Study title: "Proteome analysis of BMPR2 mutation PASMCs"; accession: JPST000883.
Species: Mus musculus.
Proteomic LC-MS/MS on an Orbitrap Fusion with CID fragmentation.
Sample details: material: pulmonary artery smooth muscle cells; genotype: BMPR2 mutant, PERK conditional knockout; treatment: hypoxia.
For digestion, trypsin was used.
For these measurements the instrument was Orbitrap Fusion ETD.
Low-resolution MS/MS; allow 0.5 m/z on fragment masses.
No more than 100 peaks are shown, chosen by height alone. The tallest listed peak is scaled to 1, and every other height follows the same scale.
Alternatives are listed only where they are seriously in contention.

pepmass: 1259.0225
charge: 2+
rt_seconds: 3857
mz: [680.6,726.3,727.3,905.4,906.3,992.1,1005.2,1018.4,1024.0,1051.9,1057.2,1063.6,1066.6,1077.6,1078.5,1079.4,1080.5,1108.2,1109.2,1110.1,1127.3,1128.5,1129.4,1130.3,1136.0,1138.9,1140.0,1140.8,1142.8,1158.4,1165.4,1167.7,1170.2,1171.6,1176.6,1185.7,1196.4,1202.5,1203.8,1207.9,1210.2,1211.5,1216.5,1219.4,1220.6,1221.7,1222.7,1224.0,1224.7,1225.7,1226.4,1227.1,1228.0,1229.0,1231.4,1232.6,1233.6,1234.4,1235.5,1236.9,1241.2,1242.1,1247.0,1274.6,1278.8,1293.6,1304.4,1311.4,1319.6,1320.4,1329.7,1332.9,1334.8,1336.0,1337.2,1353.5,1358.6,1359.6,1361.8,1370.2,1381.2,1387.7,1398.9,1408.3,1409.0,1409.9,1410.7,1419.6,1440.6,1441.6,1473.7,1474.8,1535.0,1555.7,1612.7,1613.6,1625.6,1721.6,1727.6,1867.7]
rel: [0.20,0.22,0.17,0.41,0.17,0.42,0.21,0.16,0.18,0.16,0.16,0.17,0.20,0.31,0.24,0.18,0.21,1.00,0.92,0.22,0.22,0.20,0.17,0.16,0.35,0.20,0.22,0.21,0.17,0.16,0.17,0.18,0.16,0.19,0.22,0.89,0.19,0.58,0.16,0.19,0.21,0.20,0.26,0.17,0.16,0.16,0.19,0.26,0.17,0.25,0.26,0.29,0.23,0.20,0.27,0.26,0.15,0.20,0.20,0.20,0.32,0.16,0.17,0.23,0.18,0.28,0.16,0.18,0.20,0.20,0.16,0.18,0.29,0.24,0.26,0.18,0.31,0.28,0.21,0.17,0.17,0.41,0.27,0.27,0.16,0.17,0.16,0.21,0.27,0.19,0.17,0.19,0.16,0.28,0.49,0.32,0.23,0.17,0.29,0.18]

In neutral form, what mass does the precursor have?
Result 2516.030 Da; calc: (m/z − 1.00728) × 2.

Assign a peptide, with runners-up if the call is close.
LPGMEYVDGDFQC[+57.0215]HAFDSSNVE
Assignment confidence: 99%

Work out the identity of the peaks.
1165.4 = y10, 1293.6 = y11, 1440.6 = y12, 1555.7 = y13, 1612.7 = y14, 1727.6 = y15, 1202.5 = y21 2+, 905.4 = b8, 1077.6 = b10, 992.1 = b17 2+, 1136.0 = b20 2+, 1185.7 = b21 2+, 906.3 = b8 M+1, 1078.5 = b10 M+1, 1441.6 = y12 M+1, 1613.6 = y14 M+1

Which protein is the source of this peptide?
Insulin-like growth factor-binding protein 5 (Igfbp5, Q07079), residues 250 to 271.

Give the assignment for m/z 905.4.
m/z 905.4, ion b8, the first 8 residues (LPGMEYVD), charge 1+.